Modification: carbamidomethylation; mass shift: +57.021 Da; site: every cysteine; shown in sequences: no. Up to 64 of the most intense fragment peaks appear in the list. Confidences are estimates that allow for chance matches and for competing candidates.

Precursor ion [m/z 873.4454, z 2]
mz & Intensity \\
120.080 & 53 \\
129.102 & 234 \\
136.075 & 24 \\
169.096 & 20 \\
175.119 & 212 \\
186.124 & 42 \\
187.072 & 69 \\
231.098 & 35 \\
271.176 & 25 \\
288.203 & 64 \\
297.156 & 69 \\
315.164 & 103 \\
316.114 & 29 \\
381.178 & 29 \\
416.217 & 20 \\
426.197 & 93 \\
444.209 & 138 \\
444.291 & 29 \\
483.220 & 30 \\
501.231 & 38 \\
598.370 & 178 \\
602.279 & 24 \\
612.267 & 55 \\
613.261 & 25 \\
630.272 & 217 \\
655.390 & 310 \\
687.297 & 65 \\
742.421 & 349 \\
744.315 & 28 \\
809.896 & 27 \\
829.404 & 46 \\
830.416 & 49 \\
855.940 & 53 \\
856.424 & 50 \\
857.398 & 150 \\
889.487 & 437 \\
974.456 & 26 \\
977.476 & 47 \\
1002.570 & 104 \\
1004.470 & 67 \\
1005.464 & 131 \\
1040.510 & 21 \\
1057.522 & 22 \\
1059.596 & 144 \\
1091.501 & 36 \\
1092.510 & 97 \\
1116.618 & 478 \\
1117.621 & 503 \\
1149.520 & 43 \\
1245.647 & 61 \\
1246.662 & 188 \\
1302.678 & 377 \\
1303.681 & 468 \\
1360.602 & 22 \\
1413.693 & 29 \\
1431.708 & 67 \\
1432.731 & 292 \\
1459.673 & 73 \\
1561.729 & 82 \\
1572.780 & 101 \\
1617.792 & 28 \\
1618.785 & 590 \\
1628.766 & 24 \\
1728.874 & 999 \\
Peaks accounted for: 120.080 [immonium F], 169.096 [b2-NH3], 175.119 [y1], 186.124 [b2], 187.072 [internal GE], 271.176 [y2-NH3], 288.203 [y2], 297.156 [b3-H2O], 315.164 [b3], 316.114 [internal GEE], 416.217 [a4], 426.197 [b4-H2O], 444.209 [b4], 444.291 [y4], 483.220 [b5-H2O], 501.231 [b5], 598.370 [y6], 602.279 [a6], 612.267 [b6-H2O], 630.272 [b6], 655.390 [y7], 687.297 [b7], 742.421 [y8], 744.315 [b8], 829.404 [a9], 857.398 [b9], 889.487 [y9], 1002.570 [y10], 1004.470 [b10], 1059.596 [y11], 1091.501 [b11], 1116.618 [y12], 1117.621 [y12 M+1], 1245.647 [y13], 1302.678 [y14], 1303.681 [y14 M+1], 1431.708 [y15], 1617.792 [y17]
Peptide: KGEEGEGGLFSGPGGVLR - 99%
Elemental formula: C75H120N22O26
Theoretical neutral mass: 1744.8744 Da
Error: +1.1 ppm
Explained intensity: 61%
Bond coverage: 15 of 17
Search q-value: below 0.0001
Precursor neutral mass: 1744.876 Da

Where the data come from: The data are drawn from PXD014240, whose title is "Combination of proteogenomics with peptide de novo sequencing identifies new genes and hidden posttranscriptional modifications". Sample origin: Sordaria macrospora. Recorded for this sample: strain: R19027 (wild type); genotype: wild type; genome: PRJNA391581; material: mycelium; time: 7 days; medium: BMM liquid medium; method: trypsin digestion, pH 8. Proteolytic enzyme: trypsin.